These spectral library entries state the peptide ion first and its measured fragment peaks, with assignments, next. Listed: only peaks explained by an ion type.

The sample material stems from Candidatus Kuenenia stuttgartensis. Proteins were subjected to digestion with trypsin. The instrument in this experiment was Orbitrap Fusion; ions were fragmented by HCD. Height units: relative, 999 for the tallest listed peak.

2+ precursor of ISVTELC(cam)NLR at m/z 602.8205
159.114	56	SV-CO internal
169.098	49	SV-H2O internal
173.130	165	a2
175.120	80	y1
183.114	84	b2-H2O
187.109	38	SV internal
201.125	248	b2
231.099	51	TE internal
243.135	56	EL internal
270.146	31	SVT-H2O internal
282.183	117	b3-H2O
288.157	37	SVT internal
338.185	35	y5²⁺
402.248	48	y3
453.231	32	y7²⁺
562.280	251	y4
675.364	389	y5
786.397	32	y6-H2O
804.408	399	y6
905.456	999	y7
1004.525	355	y8
1073.547	42	y9-H2O
1091.557	452	y9
Estimated confidence: 99%

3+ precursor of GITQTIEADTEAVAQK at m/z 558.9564
129.103	125	y1-H2O
143.119	894	a2
147.114	196	y1
171.114	367	b2
187.073	87	AD internal
187.145	249	IT-CO internal
200.104	114	AQ internal
212.104	90	TQ-H2O internal
215.140	178	IT internal
230.115	400	TQ internal
231.099	113	TE internal
243.135	97	IE internal
254.152	93	b3-H2O
257.162	109	y2-H2O
258.146	194	y2-NH3
272.162	131	b3
275.173	178	y2
313.153	169	TQT-H2O internal
331.163	155	TQT internal
346.211	705	y3
445.280	461	y4
483.259	130	b5-H2O
501.270	140	b5
516.317	999	y5
596.344	157	b6-H2O
627.350	91	y6-H2O
645.361	554	y6
725.387	113	b7-H2O
746.409	393	y7
843.426	135	y8-H2O
861.437	271	y8
914.463	167	y9-H2O
932.474	286	y9
1043.507	220	y10-H2O
1061.517	266	y10
Estimated confidence: 99%

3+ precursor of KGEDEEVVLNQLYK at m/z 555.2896
129.103	107	y1-H2O
130.087	66	y1-NH3
136.076	51	imm. Y
147.114	140	y1
228.135	58	LN internal
243.110	166	NQ internal
310.178	195	y2
356.195	304	LNQ internal
423.262	123	y3
430.195	108	b4
469.279	69	LNQL internal
534.295	71	y4-NH3
541.228	79	b5-H2O
551.322	104	y4
559.239	184	b5
648.339	93	y5-NH3
660.287	60	a6
665.365	627	y5
670.271	111	b6-H2O
688.282	875	b6
759.356	156	a7
761.423	52	y6-NH3
769.341	108	b7-H2O
778.450	899	y6
787.351	999	b7
877.519	399	y7
886.420	425	b8
999.504	55	b9
Estimated confidence: 99%

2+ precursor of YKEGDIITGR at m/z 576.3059
136.077	94	imm. Y
175.120	22	y1
232.142	16	y2
275.141	54	b2-NH3
286.141	48	GDI internal
292.167	159	b2
316.165	17	y3-NH3
333.190	48	y3
403.200	24	b3-H2O
421.211	102	b3
430.196	14	KEGD internal
446.275	73	y4
486.264	31	y9-NH3²⁺
494.777	267	y9²⁺
559.360	189	y5
567.309	13	prec-H2O²⁺
567.799	19	prec-NH3²⁺
593.260	30	b5
674.387	54	y6
706.344	16	b6
731.409	379	y7
842.442	79	y8-H2O
860.452	999	y8
988.548	31	y9
Estimated confidence: 99%

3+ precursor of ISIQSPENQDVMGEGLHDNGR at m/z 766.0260
173.130	253	a2
198.089	76	QS-H2O internal
201.125	333	b2
216.099	108	QS internal
242.151	231	IQ internal
296.199	231	b3-H2O
329.184	191	SIQ internal
341.148	105	PEN internal
346.185	300	y3
461.213	211	y4
469.207	74	PENQ internal
543.247	84	y10²⁺
584.235	200	PENQD internal
592.781	77	y11²⁺
598.273	351	y5
650.294	75	y12²⁺
683.304	73	PENQDV internal
768.379	350	y7
771.346	225	y14²⁺
835.868	86	y15²⁺
875.389	77	y16-H2O²⁺
875.884	162	y16-NH3²⁺
884.395	999	y16²⁺
897.423	103	y8
918.905	75	y17-H2O²⁺
919.402	170	y17-NH3²⁺
927.911	605	y17²⁺
954.445	614	y9
982.935	120	y18-H2O²⁺
983.430	286	y18-NH3²⁺
1085.486	582	y10
1184.555	241	y11
1299.582	200	y12
Estimated confidence: 99%